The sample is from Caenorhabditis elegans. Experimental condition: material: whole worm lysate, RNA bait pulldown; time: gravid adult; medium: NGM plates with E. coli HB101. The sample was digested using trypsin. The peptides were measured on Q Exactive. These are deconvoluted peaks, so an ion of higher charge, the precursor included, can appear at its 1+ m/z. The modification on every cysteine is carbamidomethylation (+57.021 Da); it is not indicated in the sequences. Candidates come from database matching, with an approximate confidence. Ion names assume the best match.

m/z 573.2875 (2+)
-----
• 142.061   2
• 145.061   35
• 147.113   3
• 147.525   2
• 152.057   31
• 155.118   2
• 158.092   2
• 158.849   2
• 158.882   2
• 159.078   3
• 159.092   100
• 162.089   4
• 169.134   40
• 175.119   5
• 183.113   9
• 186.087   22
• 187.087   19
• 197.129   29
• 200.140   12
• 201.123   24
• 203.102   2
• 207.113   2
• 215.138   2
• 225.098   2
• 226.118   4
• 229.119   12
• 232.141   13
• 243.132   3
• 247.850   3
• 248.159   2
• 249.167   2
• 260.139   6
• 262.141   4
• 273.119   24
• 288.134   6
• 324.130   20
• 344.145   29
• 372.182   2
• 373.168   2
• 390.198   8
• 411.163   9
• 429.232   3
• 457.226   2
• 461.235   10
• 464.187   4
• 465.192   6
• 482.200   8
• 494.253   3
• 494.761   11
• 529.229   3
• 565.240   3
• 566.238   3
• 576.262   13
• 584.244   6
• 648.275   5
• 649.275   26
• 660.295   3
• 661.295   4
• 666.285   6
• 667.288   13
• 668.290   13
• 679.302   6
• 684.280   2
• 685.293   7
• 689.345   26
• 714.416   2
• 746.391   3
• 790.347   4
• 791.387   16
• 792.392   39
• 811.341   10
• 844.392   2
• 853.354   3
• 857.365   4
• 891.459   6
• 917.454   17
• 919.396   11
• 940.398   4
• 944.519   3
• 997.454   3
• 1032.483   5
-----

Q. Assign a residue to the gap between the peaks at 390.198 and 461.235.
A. The match is alanine (A): gap 71.037, residue mass 71.037.

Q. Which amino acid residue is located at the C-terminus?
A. Lysine, K.

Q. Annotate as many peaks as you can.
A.
- 147.113: y1
- 262.141: y2
- 390.198: y3
- 461.235: y4
- 576.262: y5
- 689.345: y6
- 917.454: y8
- 1032.483: y9
- 229.119: b2
- 344.145: b3
- 457.226: b4
- 373.168: y3-NH3
- 201.123: a2
- 429.232: a4

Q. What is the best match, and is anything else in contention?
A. LDDIIDAQDK (99%)

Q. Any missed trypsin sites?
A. Zero missed sites.

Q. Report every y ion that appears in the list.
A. y1, y2, y3, y4, y5, y6, y8 and y9.

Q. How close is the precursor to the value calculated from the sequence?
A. Error -0.6 ppm vs. calculated m/z 573.2879.